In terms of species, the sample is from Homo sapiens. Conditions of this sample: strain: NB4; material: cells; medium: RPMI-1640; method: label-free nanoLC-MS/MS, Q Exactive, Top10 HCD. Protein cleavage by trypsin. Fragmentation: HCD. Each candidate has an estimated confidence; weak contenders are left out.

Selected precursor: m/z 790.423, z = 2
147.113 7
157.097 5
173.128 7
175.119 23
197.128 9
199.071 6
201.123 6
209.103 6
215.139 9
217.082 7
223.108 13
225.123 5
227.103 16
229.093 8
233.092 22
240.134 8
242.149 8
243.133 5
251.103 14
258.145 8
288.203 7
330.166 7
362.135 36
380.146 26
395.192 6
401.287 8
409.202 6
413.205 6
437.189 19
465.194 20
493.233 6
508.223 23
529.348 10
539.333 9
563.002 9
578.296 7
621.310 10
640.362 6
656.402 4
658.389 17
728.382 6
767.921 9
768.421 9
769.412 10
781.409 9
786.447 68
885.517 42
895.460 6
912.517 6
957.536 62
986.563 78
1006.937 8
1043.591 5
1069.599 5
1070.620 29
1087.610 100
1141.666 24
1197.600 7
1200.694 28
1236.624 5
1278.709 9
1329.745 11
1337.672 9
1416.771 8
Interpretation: YSELTTVQQ(deam)QLIR 0.90 or YSELTTVQQQ(deam)LIR 0.05
Modified residues: deamidation on Q9
Chemical formula: C69H114N18O24
Theoretical neutral mass: 1578.8253 Da
Protein's organism: Homo sapiens
Residues the ladder does not order: none
Interpreted peaks for the first candidate: 173.128 internal TV-CO, 175.119 y1+, 197.128 internal LT-H2O, 199.071 internal SE-H2O, 201.123 internal TV, 215.139 internal LT, 217.082 internal SE, 223.108 a2+, 225.123 internal EL-H2O, 233.092 b2-H2O+, 242.149 internal QL, 243.133 internal EL, 251.103 b2+, 288.203 y2+, 330.166 internal SEL, 362.135 b3-H2O+, 380.146 b3+, 401.287 y3+, 493.233 b4+, 529.348 y4+, 658.389 y5+, 781.409 precursor-H2O++, 786.447 y6+, 885.517 y7+, 986.563 y8+, 1069.599 y9-H2O+, 1087.610 y9+, 1200.694 y10+, 1329.745 y11+, 1416.771 y12+